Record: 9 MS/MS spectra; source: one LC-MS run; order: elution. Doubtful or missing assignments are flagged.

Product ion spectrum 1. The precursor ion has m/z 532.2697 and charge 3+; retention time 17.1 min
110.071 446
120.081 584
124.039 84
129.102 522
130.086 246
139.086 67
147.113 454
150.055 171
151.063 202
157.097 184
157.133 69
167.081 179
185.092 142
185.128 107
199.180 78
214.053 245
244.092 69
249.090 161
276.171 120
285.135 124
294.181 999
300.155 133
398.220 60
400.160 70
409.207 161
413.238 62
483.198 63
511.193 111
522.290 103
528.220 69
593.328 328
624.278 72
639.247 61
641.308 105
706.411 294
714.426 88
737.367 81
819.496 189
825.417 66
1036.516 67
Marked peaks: y1 +K (147.113), y2 +F (294.181), y3 +D (409.207), y4 +L (522.290), y5 +A (593.328), y6 +I (706.411), y7 +L (819.496), b2 +TM(ox) (249.090), b5 +QDF (639.247), y1-H2O (129.102), y1-NH3 (130.086), y2-H2O (276.171), b2-CH4SO (185.092), int IA-CO (157.133), int IA (185.128), int QD (244.092), int FH (285.135), int ALD (300.155), int FHL (398.220), int DFH (400.160), int IALD (413.238), int QDFH (528.220), imm. H (110.071), imm. F (120.081)
First choice: TM(ox)QDFHLIALDFK, 0.99

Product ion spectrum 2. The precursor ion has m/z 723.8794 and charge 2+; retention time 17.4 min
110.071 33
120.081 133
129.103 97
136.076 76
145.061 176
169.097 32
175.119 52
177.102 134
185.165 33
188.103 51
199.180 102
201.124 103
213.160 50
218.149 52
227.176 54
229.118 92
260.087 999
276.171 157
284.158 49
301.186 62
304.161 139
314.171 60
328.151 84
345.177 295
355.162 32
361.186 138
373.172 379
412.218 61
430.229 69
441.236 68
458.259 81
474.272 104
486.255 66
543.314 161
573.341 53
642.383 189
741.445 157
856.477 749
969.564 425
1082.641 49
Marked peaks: y8 (969.564), y9 +L (1082.641), b7 (856.477), y1-H2O (129.103), a2 (177.102), imm. H (110.071), imm. F (120.081)
First choice: GFC(cam)LIKHQSQTK, 0.90

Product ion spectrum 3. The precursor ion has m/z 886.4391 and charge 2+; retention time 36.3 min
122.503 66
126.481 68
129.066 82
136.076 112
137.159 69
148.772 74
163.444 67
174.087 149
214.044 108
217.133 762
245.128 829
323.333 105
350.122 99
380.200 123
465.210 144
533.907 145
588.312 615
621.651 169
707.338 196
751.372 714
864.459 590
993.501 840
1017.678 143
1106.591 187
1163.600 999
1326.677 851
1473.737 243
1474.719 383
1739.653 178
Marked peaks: y5 (588.312), y6 +Y (751.372), y7 +L (864.459), y8 +E (993.501), y9 +L (1106.591), y10 +G (1163.600), y11 +Y (1326.677), y12 +F (1473.737), a2 (174.087), int PF-CO (217.133), int PF (245.128), int PFYG (465.210), int PFYGLE (707.338), imm. Y (136.076), y12 isotope (1474.719)
First choice: NSPFYGLELYGEVQR, 0.99

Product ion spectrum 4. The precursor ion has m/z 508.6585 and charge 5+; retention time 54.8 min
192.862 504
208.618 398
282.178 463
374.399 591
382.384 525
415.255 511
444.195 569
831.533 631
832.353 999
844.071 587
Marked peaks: y3 +HC(cam)K (444.195), y6 +VC(cam)E (832.353), int PIA (282.178)
First choice: KLHIPIAGIVENMGSFVC(cam)EHC(cam)K, 0.60

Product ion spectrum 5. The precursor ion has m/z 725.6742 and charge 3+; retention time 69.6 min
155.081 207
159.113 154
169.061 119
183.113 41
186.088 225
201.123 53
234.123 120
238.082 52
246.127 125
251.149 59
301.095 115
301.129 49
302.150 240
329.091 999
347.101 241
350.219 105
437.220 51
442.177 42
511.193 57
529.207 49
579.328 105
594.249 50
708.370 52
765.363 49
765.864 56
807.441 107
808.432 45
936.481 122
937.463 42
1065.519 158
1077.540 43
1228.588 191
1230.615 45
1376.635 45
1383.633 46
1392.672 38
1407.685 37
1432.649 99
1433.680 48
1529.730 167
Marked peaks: y4 (579.328), y5 +E (708.370), y6 +V (807.441), y7 +E (936.481), y8 +E (1065.519), y9 +Y (1228.588), y12 +PGF (1529.730), y12++ (765.363), b3 +EGC(cam) (347.101), b2-H2O (169.061), b3-H2O (329.091), b4-H2O (442.177), b5-H2O (529.207), int PG (155.081), int LS-H2O (183.113), int LS (201.123), int PGF (302.150), int PGFYE (594.249), y12++ isotope (765.864), y6 isotope (808.432)
First choice: EGC(cam)LSVPGFYEEVERFEK, 0.99

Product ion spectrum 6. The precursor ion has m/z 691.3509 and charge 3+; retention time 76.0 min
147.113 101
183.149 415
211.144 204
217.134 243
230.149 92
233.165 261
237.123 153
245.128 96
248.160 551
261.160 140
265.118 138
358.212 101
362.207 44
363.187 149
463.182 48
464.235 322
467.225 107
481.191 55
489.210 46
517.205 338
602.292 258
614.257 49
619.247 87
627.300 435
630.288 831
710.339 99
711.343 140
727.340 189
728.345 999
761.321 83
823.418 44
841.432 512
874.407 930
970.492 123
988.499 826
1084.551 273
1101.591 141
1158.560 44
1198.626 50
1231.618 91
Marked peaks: y1 +K (147.113), y2 +T (248.160), y3 +D (363.187), y4 +T (464.235), y5 +Y (627.300), y6 +T (728.345), y7 +L (841.432), y8 +F (988.499), y9 +I (1101.591), y10 +P (1198.626), b4 (517.205), b5 +I (630.288), b6 +P (727.340), b7 +F (874.407), b9 +PI (1084.551), b10 +F (1231.618), y2-H2O (230.149), y6-H2O (710.339), y7-H2O (823.418), y8-H2O (970.492), a4 (489.210), a5 (602.292), int IP-CO (183.149), int IP (211.144), int PF-CO (217.134), int IF-CO (233.165), int TY-CO (237.123), int PF (245.128), int IF (261.160), int TY (265.118), int IPF (358.212), int FLT (362.207), int SEHI (467.225), int TYTD (481.191)
First choice: YSEHIPFPIFLTYTDTK, 0.99

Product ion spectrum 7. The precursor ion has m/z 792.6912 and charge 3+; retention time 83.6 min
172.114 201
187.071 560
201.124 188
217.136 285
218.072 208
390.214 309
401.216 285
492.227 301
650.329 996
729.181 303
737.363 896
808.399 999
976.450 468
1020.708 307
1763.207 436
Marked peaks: y3 +GWK (390.214), y5 +PY (650.329), y6 +S (737.363), y7 +A (808.399), b2 +DA (187.071)
First choice: DADGLWEGHDIMEVASPYGWK, 0.90

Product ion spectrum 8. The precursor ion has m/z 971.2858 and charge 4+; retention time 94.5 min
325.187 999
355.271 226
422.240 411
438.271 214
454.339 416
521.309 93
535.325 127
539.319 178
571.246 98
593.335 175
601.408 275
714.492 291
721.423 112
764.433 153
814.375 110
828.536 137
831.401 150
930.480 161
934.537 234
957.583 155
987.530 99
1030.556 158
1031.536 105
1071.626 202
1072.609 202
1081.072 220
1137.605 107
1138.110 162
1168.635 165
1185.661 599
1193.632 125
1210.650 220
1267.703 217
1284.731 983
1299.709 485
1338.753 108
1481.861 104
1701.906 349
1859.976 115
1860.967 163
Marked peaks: y3 +FQK (422.240), y4 +I (535.325), y6 +TQ (764.433), y8 +GL (934.537), y10 +FE (1210.650), y11 +K (1338.753), y14 +PEH (1701.906), y16 +SA (1859.976), y16++ (930.480), y18++ +SI (1030.556), y19++ +T (1081.072), y20++ +L (1137.605), y23++ +PVQ (1299.709), b3 +KLI (355.271), b4 +V (454.339), b5 +F (601.408), b6 +L (714.492), b7 +N (828.536), b8 +E (957.583), b9 +N (1071.626), b10 +N (1185.661), b10++ (593.335), b11 +V (1284.731), y10-NH3 (1193.632), b10-NH3 (1168.635), b11-NH3 (1267.703), int PVQ (325.187), int PVQL (438.271), int PVQLT (539.319), y20++ isotope (1138.110), y16 isotope (1860.967)
First choice: KLIVFLNENNVPVQLTSISAPEHKFEGLTQIFQK, 0.99

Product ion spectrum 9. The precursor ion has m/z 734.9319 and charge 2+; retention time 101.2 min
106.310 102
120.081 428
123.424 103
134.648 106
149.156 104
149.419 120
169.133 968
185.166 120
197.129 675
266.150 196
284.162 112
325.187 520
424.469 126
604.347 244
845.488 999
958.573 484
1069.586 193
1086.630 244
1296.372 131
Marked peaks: y5 (604.347), y8 +GAI (845.488), y9 +L (958.573), y10 +Q (1086.630), b3 +VSP (284.162), b3-H2O (266.150), int PV-CO (169.133), int PV (197.129), int PVQ (325.187)
First choice: VSPVQLGAILC(cam)ALK, 0.90

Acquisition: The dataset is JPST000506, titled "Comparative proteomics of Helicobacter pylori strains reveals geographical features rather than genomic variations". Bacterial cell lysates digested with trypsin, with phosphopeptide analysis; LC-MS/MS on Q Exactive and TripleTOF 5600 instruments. The sample: organism: Helicobacter pylori. Digested with trypsin.